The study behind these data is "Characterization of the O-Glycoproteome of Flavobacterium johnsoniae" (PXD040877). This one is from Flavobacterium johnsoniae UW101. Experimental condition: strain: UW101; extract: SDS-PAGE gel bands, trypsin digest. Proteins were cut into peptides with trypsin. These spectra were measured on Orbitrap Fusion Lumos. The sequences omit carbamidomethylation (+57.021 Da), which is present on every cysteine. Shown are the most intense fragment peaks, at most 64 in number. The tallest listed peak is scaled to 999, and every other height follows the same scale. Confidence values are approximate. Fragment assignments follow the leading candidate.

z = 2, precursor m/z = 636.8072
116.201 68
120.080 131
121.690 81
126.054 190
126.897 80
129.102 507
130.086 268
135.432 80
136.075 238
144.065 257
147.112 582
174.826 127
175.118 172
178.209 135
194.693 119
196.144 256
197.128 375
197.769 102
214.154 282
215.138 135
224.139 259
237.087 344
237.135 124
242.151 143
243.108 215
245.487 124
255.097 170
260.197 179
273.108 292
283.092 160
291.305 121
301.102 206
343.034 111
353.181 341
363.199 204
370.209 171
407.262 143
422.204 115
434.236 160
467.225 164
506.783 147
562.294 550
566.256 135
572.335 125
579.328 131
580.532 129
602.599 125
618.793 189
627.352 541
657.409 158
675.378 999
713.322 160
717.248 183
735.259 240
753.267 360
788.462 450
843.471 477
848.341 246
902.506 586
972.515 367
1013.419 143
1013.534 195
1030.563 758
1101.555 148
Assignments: 147.112 -> y1; 260.197 -> y2; 407.262 -> y3; 657.409 -> y5; 843.471 -> y7; 972.515 -> y8; 1101.555 -> y9; 301.102 -> b2; 753.267 -> b6; 1013.419 -> b8; 129.102 -> y1-18; 130.086 -> y1-17; 283.092 -> b2-18; 735.259 -> b6-18; 848.341 -> b7-18; 144.065 -> a1; 273.108 -> a2; 120.080 -> imm. F
Shortlist:
#1 (+42.01)-EEEGEHIFIK (85%)
PTMs: acetylation on the N-terminus
Theoretical neutral mass: 1271.6034 Da
Share of listed intensity explained: 31%
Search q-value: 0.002
Protein: Two component transcriptional regulator, LytTR family (Fjoh_3483, A5FE78)
Taxon: Flavobacterium johnsoniae
Precursor neutral mass: 1271.600 Da
Order not shown by the fragments: G4-E5